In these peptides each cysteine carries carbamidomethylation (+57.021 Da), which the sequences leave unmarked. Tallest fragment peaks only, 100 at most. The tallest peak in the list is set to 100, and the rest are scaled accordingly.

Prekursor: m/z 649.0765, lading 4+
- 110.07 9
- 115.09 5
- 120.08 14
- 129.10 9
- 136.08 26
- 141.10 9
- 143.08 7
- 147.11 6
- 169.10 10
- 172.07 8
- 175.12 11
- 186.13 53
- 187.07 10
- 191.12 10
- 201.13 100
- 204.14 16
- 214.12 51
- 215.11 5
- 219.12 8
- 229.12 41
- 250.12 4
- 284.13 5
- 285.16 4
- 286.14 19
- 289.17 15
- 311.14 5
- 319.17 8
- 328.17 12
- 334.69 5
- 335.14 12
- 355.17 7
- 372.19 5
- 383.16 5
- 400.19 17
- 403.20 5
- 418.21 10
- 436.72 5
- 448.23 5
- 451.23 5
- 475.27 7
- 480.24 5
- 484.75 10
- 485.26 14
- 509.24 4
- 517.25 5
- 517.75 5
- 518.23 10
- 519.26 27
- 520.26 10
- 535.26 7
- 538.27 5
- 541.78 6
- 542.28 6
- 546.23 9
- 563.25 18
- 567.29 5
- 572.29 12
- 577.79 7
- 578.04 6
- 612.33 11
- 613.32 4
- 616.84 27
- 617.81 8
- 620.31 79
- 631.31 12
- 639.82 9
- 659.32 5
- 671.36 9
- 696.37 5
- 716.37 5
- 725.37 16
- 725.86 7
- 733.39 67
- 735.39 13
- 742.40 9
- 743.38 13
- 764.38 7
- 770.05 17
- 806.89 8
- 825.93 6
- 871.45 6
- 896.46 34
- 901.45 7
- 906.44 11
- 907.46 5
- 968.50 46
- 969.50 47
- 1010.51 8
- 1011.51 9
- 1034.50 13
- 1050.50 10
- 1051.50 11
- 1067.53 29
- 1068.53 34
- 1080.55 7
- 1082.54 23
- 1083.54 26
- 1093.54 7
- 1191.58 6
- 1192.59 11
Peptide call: ADVPADKNGIYSQTVQYMHSNVR
Match confidence: fairly high
Molecular formula: C111H173N33O37S | Calculated mass: 2592.2391 Da | Error: +14.6 ppm | From protein: Aminopeptidase (BTBSAS_200005, A0A1D2L015) | Observed mass: 2592.277 Da | Residues the ladder does not order: P4-I10, S12-Q13, S20-V22
Explained peaks:
136.08 → Imm-Y
286.14 → b3
770.05 → y20+++
725.37 → y12++
1034.50 → y8
631.31 → y22++++
906.44 → y7
175.12 → y1
612.33 → y5
1051.50 → b19-NH3++
187.07 → b2
110.07 → Imm-H
806.89 → y13++
617.81 → y10++
577.79 → y20++++
475.27 → y4
578.04 → y20++++ 13C
538.27 → y13+++
372.19 → y6++
517.75 → y8++
567.29 → y9++
509.24 → y8-NH3++
Probable second peptide in the scan: DLGNYLTTENR (2+), giving b2 229.12, y2 289.17, b4 400.19, y3 418.21, y4 519.26, b5 563.25, y5 620.31, y6 733.39, y7 896.46, y8 1010.51, y9 1067.53

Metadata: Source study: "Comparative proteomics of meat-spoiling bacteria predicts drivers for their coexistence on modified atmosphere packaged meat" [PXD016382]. Sample conditions: material: bacterial cells; medium: meat simulation medium; time: exponential growth phase. Proteolytic enzyme: trypsin. Instrument: Q Exactive HF-X (fragmentation by HCD).